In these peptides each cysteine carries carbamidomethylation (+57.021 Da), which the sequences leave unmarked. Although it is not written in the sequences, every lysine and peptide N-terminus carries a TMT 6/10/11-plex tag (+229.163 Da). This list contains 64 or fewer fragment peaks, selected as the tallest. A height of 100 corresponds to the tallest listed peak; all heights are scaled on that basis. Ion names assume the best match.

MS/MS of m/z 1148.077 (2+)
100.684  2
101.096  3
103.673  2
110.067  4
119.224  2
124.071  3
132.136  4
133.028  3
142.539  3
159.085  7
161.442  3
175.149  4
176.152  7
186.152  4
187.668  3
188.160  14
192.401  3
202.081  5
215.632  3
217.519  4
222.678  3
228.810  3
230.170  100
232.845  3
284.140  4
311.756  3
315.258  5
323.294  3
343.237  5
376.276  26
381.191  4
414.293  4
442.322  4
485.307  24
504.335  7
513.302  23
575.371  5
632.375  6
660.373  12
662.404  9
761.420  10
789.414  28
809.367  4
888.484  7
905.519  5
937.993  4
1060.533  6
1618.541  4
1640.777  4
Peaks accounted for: 376.28 [y1 +K] | 504.34 [y2 +Q] | 575.37 [y3 +A] | 662.40 [y4 +S] | 513.30 [b2 +PW] | 660.37 [b3 +F] | 789.41 [b4 +E] | 888.48 [b5 +V] | 1060.53 [b7 +GD] | 485.31 [a2] | 632.38 [a3] | 761.42 [a4] | 230.17 [cleaved tag]
Proposed sequence: PWFEVGDENSGWSAQK - 99%
Calculated mass: 2294.1373 Da
Share of listed intensity explained: 64%
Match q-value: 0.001
Source protein: General vesicular transport factor p115 (USO1, O60763)
Location: 261-276
Neutral mass: 2294.139 Da

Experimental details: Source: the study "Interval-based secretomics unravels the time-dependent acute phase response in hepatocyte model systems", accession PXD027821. Taxonomy: Homo sapiens. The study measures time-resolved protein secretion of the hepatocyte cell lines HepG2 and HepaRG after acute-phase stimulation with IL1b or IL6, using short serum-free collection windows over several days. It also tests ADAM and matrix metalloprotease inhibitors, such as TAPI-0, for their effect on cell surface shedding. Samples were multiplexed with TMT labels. The sample: material: secretome (cell culture supernatant). Enzyme used for proteolysis: trypsin. The measurements were made on Q Exactive.